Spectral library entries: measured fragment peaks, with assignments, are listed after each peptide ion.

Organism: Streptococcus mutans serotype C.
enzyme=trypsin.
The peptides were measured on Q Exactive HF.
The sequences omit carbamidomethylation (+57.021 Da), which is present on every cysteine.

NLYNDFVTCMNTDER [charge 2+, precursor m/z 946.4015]
```
[136.076, 4966] (Imm-Y)
[155.118, 708]
[175.119, 1048] (y1)
[183.113, 991]
[186.088, 2546]
[200.139, 5928] (a2)
[228.133, 3198] (b2)
[257.125, 4050]
[263.103, 541] (internal DF)
[303.645, 1276]
[303.687, 3489]
[304.161, 4968] (y2)
[377.147, 885] (internal NDF)
[391.198, 2246] (b3)
[393.140, 1819] (internal YND)
[493.222, 679]
[603.246, 596] (b5-NH3)
[634.280, 727] (y5)
[765.319, 936] (y6)
[846.954, 1630]
[847.440, 1024]
[857.555, 681]
[925.347, 2549] (y7)
[1026.396, 10000] (y8)
[1125.464, 4739] (y9)
[1272.521, 3933] (y10)
[1387.539, 2542] (y11)
[1484.574, 950] (y12-NH3)
[1501.596, 4153] (y12)
[1664.655, 2622] (y13)
```
Match probability: 0.99